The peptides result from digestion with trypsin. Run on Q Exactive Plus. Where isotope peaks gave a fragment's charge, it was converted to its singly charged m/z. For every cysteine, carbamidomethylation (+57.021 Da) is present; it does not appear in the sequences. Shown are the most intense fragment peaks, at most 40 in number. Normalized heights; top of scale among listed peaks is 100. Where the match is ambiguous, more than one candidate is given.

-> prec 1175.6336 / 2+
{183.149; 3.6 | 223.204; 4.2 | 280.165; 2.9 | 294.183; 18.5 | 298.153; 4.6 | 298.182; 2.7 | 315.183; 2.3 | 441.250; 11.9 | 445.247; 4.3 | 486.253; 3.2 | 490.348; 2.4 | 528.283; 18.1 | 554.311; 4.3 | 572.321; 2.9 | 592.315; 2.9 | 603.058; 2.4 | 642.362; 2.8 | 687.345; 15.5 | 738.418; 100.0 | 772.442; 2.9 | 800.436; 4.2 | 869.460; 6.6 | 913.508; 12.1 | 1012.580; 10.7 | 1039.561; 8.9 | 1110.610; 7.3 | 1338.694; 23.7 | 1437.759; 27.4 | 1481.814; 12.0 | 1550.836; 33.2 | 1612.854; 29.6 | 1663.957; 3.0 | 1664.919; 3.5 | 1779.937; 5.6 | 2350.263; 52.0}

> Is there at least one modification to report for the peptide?
No reportable modification.

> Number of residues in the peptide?
It has 21 residues.

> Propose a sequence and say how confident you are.
KWGTVDILVNNAGLMPLSFFK - near certain

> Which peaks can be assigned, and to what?
294.183 is y(2), 298.153 is b(2)-17, 315.183 is b(2), 441.250 is y(3), 445.247 is int PLSF, 528.283 is y(4), 554.311 is b(5)-18, 572.321 is b(5), 592.315 is int PLSFF, 687.345 is b(6), 738.418 is y(6), 772.442 is a(7), 800.436 is b(7), 869.460 is y(7), 913.508 is b(8), 1012.580 is b(9), 1039.561 is y(9), 1110.610 is y(10), 1338.694 is y(12), 1437.759 is y(13), 1481.814 is b(14), 1550.836 is y(14), 1612.854 is b(15), 1663.957 is y(15), 2350.263 is parent

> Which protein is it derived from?
Putative oxidoreductase, short chain dehydrogenase/reductase family (NVIE_018500, A0A060HKU4), residues 80 to 100.

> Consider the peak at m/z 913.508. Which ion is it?
The peak at m/z 913.508 is assigned to b(8), which represents the first 8 residues (KWGTVDIL), charge 1+.